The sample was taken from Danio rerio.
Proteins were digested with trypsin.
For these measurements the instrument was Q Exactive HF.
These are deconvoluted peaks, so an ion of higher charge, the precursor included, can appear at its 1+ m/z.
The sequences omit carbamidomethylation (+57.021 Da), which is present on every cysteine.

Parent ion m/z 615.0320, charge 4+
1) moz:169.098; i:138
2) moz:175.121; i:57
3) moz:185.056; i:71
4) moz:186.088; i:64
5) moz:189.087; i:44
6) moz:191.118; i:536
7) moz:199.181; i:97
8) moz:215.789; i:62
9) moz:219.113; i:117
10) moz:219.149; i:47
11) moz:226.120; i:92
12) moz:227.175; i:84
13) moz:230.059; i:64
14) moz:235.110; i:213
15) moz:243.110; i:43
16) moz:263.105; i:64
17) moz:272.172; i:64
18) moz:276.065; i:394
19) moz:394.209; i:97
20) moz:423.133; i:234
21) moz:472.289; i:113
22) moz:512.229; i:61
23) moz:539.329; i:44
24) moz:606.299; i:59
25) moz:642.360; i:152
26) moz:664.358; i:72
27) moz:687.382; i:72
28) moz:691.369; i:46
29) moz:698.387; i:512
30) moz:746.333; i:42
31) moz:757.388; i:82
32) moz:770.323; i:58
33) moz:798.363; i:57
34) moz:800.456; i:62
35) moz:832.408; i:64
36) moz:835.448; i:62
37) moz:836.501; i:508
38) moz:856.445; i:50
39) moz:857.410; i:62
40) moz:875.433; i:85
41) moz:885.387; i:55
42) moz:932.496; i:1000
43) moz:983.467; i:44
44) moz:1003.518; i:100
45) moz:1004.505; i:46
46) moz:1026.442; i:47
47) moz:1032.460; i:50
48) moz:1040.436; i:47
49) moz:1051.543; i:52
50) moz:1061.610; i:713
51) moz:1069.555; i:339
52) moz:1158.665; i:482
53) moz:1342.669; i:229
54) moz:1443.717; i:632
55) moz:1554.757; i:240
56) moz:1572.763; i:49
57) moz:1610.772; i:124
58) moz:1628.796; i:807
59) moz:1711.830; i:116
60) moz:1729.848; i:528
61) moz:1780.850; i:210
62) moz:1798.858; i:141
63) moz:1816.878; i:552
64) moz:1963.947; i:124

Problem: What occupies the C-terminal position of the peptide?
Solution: R, that is, arginine.

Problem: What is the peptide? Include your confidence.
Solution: AFCDFSTGQTCIHPHPESIPR 0.99

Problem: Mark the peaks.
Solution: 932.496 y8 | 1628.796 y14 | 1443.717 y12 | 1816.878 y16 | 191.118 a2 | 1729.848 y15 | 698.387 y6 | 276.065 internal CD | 1069.555 y9 | 1554.757 y13-NH3 | 423.133 internal FCD | 1342.669 y11 | 235.110 internal FS | 1798.858 y16-H2O | 1963.947 y17 | 219.113 b2 | 1711.830 y15-H2O | 472.289 y4 | 263.105 internal DF | 272.172 y2 | 186.088 internal GQ | 835.448 y7 | 512.229 internal TCIH | 606.299 y16^3+ | 175.121 y1 | 1051.543 y9-H2O | 189.087 internal ST

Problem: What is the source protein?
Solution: Collagen alpha-2(I) chain isoform X1 (col1a2, Q6IQX2), residues 1179 to 1199.

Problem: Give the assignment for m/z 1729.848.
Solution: It is y15 at m/z 1729.848: the last 15 residues (TGQTCIHPHPESIPR), charge 1+.

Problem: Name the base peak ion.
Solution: The peak at m/z 932.496 is y8: the last 8 residues (PHPESIPR), charge 1+.

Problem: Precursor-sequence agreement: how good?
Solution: The computed m/z is 615.0323; the error is therefore -0.5 ppm.